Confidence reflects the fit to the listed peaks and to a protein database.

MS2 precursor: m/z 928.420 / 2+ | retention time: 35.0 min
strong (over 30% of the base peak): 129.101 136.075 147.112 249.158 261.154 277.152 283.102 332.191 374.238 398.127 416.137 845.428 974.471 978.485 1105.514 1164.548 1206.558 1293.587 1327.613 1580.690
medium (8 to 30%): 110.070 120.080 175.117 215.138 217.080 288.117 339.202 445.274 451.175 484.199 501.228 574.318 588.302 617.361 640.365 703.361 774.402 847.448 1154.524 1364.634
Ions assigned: 147.112 -> y1 +K, 261.154 -> y2 +N, 374.238 -> y3 +I, 617.361 -> y6 +SGV, 847.448 -> y8 +TE, 978.485 -> y9 +M, 1164.548 -> y11 +GE, 1327.613 -> y12 +Y, 416.137 -> b4, 129.101 -> y1-H2O, 283.102 -> b3-H2O, 398.127 -> b4-H2O, 217.080 -> internal ES, 249.158 -> internal LY-CO, 277.152 -> internal LY, 136.075 -> imm(Y)
Peptide: EGNDLYGEMTESGVINK - 99%
Theoretical neutral mass: 1854.8306 Da
Bonds covered: 9 of 16
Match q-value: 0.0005
Stretches of unproven order: E1-D4, G7-E8, T10-E11, S12-V14

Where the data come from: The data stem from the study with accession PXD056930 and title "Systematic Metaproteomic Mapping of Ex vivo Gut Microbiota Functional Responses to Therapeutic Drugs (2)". Conditions of this sample: organism: human gut metagenome; material: feces (ex vivo cultured gut microbiota). The protein sample was treated with trypsin for digestion. Recorded with HCD fragmentation (instrument: Orbitrap Exploris 480).